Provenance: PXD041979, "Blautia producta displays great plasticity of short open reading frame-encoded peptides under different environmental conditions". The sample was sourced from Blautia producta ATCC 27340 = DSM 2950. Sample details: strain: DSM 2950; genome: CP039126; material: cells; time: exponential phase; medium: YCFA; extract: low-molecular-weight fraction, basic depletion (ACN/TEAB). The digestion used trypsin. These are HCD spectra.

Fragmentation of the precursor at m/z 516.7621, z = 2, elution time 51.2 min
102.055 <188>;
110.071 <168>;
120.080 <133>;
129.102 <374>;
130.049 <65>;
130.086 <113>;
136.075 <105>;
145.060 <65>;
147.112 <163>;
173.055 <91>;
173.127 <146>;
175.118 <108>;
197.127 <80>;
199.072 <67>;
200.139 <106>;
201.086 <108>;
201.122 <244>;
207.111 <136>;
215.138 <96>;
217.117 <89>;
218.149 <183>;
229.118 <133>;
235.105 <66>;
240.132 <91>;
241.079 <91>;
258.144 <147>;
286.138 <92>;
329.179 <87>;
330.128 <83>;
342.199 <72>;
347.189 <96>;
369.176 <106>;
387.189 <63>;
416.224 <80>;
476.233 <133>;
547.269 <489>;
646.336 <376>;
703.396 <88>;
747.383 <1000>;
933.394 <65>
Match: N[+0.9840]GITVAEEAK (0.98)
Molecular formula: C43H73N11O18
Monoisotopic mass: 1031.5135 Da
Intensity explained: 72%
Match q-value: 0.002
Source protein: Head decoration protein (GXM18_17885, A0ABX6JAP1)
Matched peaks:
imm(E) 102.06
y1-H2O 129.10
y1-NH3 130.09
a2 145.06
y1 147.11
b2 173.06
IT-H2O internal 197.13
y2-H2O 200.14
AE internal 201.09
y2-NH3 201.12
IT internal 215.14
y2 218.15
a3 258.14
b3 286.14
y3-H2O 329.18
AEE internal 330.13
y3 347.19
b4-H2O 369.18
b4 387.19
y4 476.23
y5 547.27
y6 646.34
y7 747.38